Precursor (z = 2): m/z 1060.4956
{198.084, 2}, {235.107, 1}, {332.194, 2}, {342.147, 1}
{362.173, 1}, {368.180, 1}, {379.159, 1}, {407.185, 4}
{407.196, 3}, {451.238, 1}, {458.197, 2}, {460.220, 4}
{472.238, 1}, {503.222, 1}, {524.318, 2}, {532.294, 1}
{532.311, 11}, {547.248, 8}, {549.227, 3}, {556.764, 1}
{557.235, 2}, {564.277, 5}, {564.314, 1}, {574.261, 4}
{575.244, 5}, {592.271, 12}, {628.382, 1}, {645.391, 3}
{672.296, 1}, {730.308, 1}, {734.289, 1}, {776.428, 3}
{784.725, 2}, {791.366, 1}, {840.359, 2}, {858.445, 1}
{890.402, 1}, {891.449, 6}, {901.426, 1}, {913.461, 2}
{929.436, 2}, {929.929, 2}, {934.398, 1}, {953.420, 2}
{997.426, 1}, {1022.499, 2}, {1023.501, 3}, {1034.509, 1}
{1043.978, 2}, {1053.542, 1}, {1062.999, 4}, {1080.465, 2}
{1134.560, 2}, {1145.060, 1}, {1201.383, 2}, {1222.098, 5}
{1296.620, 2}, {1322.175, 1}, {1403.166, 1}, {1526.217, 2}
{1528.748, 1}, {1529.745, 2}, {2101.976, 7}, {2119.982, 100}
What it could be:
1. VYGSANPFDFMDMISLQGK, probability 0.99
Elemental formula: C95H142N22O29S2
Mass error: +0.6 ppm
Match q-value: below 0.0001
Observed mass: 2118.977 Da
Order not fixed by the main ion series: V1-Y2, G3-S4, A5-N6, P7-F10, S15-L16, Q17-K19
Interpreted peaks: 332.194: y3, 532.311: y5, 645.391: y6, 776.428: y7, 891.449: y8, 1022.499: y9, 1528.748: y13, 929.436: y17(2+), 407.196: b4, 592.271: b6, 460.220: b5-H2O, 574.261: b6-H2O, 575.244: b6-NH3, 672.296: b7-NH3, 934.398: b9-NH3, 1080.465: b10-H2O, 564.277: a6, 2119.982: parent, 379.159: internal-YGSA, 1023.501: y9 M+1

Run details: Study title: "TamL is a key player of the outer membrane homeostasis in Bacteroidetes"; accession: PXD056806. Species sampled: Flavobacterium johnsoniae. Sample details: medium: CYE medium. For digestion, trypsin was used. Data were collected on timsTOF Pro.